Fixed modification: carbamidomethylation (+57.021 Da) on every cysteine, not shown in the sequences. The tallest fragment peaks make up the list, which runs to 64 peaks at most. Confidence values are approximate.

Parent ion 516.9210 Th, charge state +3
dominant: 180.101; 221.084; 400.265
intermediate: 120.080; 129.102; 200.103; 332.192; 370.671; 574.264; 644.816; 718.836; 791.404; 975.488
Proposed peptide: LM[Oxidation]AQNPSEFDPRK
Posterior probability: 0.90
PTMs: oxidation on M2; Elemental formula: C66H105N19O22S; Calculated monoisotopic mass: 1547.7402 Da; Error: +0.6 ppm; Intensity explained: 58%; Bond coverage: 4 of 12; Observed mass: 1547.741 Da; Stretches of unproven order: L1-M2, A3-N5, P6-S7, E8-D10, P11-K13
Fragment matches:
400.265,y3
791.404,y6
975.488,y8
644.816,y11++
574.264,b5
129.102,y1-H2O
200.103,internal AQ
120.080,immonium F

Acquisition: The sample: material: biological traces on historical clothing; extract: SDS-PAGE single band, trypsin digest. Proteins were proteolysed with trypsin. The experiment used Orbitrap Astral as its mass spectrometer.